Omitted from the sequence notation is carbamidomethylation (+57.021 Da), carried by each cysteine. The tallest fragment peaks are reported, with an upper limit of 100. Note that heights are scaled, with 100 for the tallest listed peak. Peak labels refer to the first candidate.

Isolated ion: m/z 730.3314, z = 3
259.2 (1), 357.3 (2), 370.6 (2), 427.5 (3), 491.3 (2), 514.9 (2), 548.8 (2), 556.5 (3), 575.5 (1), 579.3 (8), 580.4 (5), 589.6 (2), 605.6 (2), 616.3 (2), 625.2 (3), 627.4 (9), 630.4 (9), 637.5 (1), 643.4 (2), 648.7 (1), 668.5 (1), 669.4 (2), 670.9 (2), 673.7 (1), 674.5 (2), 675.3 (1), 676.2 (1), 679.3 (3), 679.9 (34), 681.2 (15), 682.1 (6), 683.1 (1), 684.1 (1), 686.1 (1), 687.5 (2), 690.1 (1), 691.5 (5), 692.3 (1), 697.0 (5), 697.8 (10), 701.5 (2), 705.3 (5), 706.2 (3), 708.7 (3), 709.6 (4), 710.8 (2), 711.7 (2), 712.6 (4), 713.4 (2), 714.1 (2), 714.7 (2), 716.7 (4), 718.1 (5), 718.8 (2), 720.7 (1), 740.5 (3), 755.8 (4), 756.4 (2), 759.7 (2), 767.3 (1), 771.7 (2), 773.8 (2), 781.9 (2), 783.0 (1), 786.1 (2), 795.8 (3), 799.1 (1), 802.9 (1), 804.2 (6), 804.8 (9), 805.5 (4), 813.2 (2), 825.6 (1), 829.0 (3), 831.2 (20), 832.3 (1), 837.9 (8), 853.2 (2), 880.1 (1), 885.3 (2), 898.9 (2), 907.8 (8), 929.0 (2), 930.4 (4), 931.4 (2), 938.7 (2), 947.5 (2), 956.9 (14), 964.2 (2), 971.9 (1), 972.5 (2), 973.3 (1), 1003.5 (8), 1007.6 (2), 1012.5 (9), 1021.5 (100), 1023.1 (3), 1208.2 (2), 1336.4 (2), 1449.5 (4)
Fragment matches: 491.3: b9++; 625.2: y5-H2O; 627.4: b6; 630.4: b11++; 679.9: b12++; 697.8: precursor-H3PO4+++; 740.5: b7; 829.0: b15-H2O++; 831.2: y7; 837.9: b15++; 907.8: b17-H3PO4++ or y16-H2O++; 930.4: y8; 931.4: y8 isotope; 956.9: b17++; 1012.5: b18-H2O++; 1021.5: b18++; 1336.4: y11; 1449.5: y12
Potential peptides: {"RAEAQALLQDYVSTQS[Phospho]AEE": 0.95}
PTMs: phosphorylation on S16; Precursor error: +1.8 ppm; Share of listed intensity explained: 53%; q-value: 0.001; Measured neutral mass: 2187.972 Da; Order taken from the database: R1-A6, D10-Y11, S13-Q15, S16-A17

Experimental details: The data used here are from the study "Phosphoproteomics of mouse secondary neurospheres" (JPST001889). Taxon: Mus musculus. Recorded for this sample: material: secondary neurospheres (neural stem cells). The digesting enzyme was trypsin. Data were collected on LTQ Orbitrap. Fragment m/z values are accurate only to about 0.5.